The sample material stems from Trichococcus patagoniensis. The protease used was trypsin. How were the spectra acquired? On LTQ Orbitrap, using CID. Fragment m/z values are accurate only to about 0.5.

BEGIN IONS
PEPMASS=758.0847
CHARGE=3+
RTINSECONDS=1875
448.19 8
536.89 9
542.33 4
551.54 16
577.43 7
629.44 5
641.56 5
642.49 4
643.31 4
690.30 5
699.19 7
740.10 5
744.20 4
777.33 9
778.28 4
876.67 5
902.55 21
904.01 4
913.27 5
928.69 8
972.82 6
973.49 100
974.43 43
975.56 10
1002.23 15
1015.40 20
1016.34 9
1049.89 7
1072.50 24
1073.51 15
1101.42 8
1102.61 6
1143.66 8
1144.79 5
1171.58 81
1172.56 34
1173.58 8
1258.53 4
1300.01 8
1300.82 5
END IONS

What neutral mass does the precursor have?
In daltons, 2271.232, from (m/z − 1.00728) × 3.

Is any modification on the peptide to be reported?
Nope.

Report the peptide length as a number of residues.
Residue count: 21.

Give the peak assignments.
973.49 y9 | 1171.58 b11 | 974.43 y9 isotope | 1172.56 b11 isotope | 1072.50 b10 | 902.55 b8 | 1015.40 b9 | 551.54 y10++ | 1002.23 y19++ | 1073.51 b10 isotope | 777.33 y7 | 536.89 b10++ | 1016.34 b9 isotope | 1101.42 y10 | 928.69 y18++ | 448.19 y4 | 699.19 b13++ | 1102.61 y10 isotope | 913.27 b17++ | 629.44 y12++ | 690.30 y6 | 542.33 y10-H2O++ | 904.01 b17-H2O++ | 744.20 b6 | 643.31 b5 | 778.28 y7 isotope

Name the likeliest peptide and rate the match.
IRFPETSAIGVKPVSIEGSER
Confidence: 99%
Also possible: none

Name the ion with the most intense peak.
m/z 973.49 = y9; the last 9 residues (PVSIEGSER), charge 1+.

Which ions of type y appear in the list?
y4, y6, y7, y9, y10, y12, y18 and y19.

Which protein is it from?
Isocitrate dehydrogenase [NADP] (C8U37_101225, A0A2T5IRE4), residues 179 to 199.

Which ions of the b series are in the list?
b5, b6, b8, b9, b10, b11, b13 and b17.